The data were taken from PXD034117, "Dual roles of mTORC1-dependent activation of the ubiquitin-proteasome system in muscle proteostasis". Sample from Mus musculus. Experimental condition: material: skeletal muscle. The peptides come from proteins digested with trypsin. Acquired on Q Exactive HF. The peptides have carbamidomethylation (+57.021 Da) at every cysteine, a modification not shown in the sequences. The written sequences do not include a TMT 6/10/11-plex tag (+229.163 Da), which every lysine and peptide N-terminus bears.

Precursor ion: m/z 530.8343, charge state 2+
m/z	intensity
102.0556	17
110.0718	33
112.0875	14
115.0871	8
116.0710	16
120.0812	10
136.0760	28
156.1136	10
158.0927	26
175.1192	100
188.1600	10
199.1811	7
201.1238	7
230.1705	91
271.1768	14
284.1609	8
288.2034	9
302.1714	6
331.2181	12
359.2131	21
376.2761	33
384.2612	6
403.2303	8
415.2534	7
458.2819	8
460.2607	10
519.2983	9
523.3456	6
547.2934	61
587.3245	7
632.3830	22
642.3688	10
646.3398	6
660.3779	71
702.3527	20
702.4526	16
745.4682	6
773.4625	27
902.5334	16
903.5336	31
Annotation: 175.1192 -> y1; 288.2034 -> y2; 702.4526 -> y6; 359.2131 -> b1; 460.2607 -> b2; 547.2934 -> b3; 660.3779 -> b4; 773.4625 -> b5; 158.0927 -> y1-NH3; 271.1768 -> y2-NH3; 384.2612 -> y3-NH3; 642.3688 -> b4-H2O; 331.2181 -> a1; 519.2983 -> a3; 632.3830 -> a4; 745.4682 -> a5; 201.1238 -> internal SL; 284.1609 -> internal TSL-H2O; 302.1714 -> internal TSL; 415.2534 -> internal TSLL; 102.0556 -> imm. E; 112.0875 -> imm. R-NH3; 230.1705 -> tag ion
Best match: ETSLLLR [0.99]
Modified residues: only the fixed ones | Formula: C44[13C]4H86N11[15N]O14 | Monoisotopic mass: 1059.6491 Da | Error: +4.7 ppm | Share of listed intensity explained: 69% | Bond coverage: 6 of 6 | Source protein: Ras association (RalGDS/AF-6) and pleckstrin homology domains 1 (Raph1, G5E867) | Position in protein: 279-285 | Measured neutral mass: 1059.654 Da